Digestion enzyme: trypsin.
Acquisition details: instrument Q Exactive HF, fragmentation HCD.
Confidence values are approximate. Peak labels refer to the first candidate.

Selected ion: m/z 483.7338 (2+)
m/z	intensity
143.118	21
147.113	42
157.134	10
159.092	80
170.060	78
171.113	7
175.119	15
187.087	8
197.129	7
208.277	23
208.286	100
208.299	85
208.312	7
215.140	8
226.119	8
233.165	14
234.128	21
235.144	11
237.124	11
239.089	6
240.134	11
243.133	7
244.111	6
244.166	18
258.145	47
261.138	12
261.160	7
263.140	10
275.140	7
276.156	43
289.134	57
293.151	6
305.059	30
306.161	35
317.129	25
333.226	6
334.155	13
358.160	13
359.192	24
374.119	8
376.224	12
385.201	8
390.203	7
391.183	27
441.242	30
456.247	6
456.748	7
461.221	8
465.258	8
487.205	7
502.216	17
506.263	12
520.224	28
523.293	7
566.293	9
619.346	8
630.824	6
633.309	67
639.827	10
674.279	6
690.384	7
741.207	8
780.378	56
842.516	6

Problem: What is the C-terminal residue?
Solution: That is lysine (K).

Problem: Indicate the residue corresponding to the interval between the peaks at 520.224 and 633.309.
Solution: Measured gap 113.085 versus residue mass 113.084: a match to leucine or isoleucine (L/I).

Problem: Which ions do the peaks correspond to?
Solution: y1+ (147.113), y2+ (276.156), y3+ (391.183), y4+ (520.224), y5+ (633.309), y6+ (780.378), b2+ (334.155), y2-H2O+ (258.145), y4-H2O+ (502.216), a2+ (306.161), LED internal (358.160), EDE internal (374.119), FLE internal (390.203), LEDE internal (487.205), Imm-W (159.092)

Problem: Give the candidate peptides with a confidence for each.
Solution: WFLEDEK (very high)

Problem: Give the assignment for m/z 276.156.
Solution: Assignment for m/z 276.156: y2+, i.e. the last 2 residues (EK), charge 1+.

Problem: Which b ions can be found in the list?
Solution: b2.

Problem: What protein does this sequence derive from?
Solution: Transcobalamin-2 (Tcn2, O88968), residues 133 to 139.

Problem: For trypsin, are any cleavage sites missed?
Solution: It has none.